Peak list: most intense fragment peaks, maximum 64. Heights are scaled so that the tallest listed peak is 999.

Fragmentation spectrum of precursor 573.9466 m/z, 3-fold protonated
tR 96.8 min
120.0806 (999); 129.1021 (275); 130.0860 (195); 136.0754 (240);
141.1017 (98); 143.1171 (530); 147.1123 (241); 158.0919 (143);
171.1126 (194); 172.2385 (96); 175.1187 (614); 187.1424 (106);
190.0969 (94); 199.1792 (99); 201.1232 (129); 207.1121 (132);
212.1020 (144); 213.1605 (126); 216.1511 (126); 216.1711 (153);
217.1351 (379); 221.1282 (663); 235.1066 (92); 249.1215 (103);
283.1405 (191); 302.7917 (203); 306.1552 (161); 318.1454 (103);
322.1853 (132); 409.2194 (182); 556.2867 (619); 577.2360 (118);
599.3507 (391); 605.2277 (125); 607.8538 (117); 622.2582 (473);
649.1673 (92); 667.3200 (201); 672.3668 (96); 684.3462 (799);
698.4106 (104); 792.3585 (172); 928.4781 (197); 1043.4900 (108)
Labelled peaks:
- 120.0806: imm F
- 143.1171: a2
- 158.0919: y1-NH3
- 171.1126: b2
- 175.1187: y1
- 207.1121: FS-CO internal
- 212.1020: NP internal
- 235.1066: FS internal
- 306.1552: PAH internal
- 322.1853: y2
- 409.2194: y3
- 556.2867: y4
- 622.2582: PAHSDN internal
- 667.3200: y5-NH3
- 684.3462: y5
- 792.3585: b8
Peptide call: VAPAHSDNPFQFSFR [0.99]
Mods: none; Monoisotopic mass: 1718.8165 Da; Error: +0.9 ppm; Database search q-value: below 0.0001; Source protein: Probable ATP-binding protein YheS (PMI2807, B4EYX1); Residues: 289-303; Species: Proteus mirabilis

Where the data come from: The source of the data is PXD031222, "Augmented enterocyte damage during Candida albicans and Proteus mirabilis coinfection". Species listed for the study: Candida albicans and Proteus mirabilis HI4320. Experimental condition: strain: HI4320; medium: KBM cell culture medium; treatment: none (unconditioned medium); time: 5 h. Enzymatic digestion was performed using trypsin. Recorded on Q Exactive HF.